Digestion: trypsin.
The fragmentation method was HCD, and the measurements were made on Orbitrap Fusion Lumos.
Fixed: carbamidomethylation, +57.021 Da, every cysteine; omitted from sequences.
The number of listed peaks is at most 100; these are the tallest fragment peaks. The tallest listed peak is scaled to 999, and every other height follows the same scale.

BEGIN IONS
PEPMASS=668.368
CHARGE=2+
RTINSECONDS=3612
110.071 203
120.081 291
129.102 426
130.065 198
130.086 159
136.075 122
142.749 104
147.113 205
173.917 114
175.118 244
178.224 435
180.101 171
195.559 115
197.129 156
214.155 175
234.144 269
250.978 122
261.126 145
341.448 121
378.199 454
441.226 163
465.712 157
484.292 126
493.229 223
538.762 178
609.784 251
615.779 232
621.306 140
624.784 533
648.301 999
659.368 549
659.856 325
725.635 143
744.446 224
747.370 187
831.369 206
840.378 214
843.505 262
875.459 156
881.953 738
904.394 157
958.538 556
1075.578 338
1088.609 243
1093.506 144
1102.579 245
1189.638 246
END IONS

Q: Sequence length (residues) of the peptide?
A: A total of 12 residues.

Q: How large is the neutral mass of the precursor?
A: The neutral mass is 1334.721 Da, from (m/z − 1.00728) × 2.

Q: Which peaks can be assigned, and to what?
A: [(147.113, "y1"), (234.144, "y2"), (378.199, "y4"), (493.229, "y5"), (484.292, "b4"), (744.446, "b6"), (843.505, "b7"), (958.538, "b8"), (1102.579, "b10"), (1189.638, "b11"), (129.102, "y1-H2O"), (130.086, "y1-NH3"), (659.368, "p-H2O^2+"), (659.856, "p-NH3^2+"), (120.081, "imm. F")]

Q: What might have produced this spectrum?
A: RDIVFLVDGSSK (0.99)

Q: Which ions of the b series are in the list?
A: b4, b6, b7, b8, b10 and b11.

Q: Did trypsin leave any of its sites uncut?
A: The missed-cleavage count is 1, with no cut after R1.

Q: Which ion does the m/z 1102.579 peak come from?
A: You are looking at b10 at m/z 1102.579, which corresponds to the first 10 residues (RDIVFLVDGS), charge 1+.

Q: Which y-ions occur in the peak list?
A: y1, y2, y4 and y5.